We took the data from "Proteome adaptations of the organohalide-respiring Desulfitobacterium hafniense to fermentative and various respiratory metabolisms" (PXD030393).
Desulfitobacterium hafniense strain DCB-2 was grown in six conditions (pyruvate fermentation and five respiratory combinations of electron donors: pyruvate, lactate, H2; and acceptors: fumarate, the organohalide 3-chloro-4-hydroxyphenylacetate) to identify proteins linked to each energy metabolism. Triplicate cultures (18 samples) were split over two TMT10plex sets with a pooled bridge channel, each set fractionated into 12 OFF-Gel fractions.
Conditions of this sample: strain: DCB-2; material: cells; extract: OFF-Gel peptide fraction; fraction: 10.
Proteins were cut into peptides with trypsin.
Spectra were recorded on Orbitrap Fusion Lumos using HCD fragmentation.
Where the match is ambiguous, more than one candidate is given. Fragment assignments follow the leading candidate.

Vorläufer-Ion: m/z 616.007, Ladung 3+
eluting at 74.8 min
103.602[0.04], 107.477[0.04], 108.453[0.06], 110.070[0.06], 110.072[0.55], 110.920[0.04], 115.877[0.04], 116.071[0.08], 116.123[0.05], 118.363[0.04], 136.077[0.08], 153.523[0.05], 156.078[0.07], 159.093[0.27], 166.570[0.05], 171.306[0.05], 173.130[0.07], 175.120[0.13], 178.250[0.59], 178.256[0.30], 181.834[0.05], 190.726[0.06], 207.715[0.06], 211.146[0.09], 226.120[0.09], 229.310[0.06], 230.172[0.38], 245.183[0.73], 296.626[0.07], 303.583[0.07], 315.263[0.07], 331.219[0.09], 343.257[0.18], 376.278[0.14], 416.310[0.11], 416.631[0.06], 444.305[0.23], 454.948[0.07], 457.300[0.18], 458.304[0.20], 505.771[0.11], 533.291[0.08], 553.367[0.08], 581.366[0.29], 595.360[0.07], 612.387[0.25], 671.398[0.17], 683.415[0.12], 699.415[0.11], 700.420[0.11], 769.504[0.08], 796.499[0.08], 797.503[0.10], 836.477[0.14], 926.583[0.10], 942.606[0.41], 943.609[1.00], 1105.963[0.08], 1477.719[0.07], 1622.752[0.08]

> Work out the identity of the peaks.
mz,ion
175.12,y1
612.39,y5
699.42,y6
836.48,y7
331.22,b1
444.31,b2
581.37,b3
505.77,b6^2
595.36,y5-17
416.31,a2
553.37,a3
110.07,imm(H)
159.09,imm(W)
230.17,whole tag

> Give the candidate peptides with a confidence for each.
[TMT6plex]-TIHWQDHSPLLNR (firm)

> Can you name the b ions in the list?
b1, b2, b3 and b6.

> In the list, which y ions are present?
y1, y5, y6 and y7.

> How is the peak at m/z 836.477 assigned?
The m/z 836.477 peak is y7, meaning the last 7 residues (HSPLLNR), charge 1+.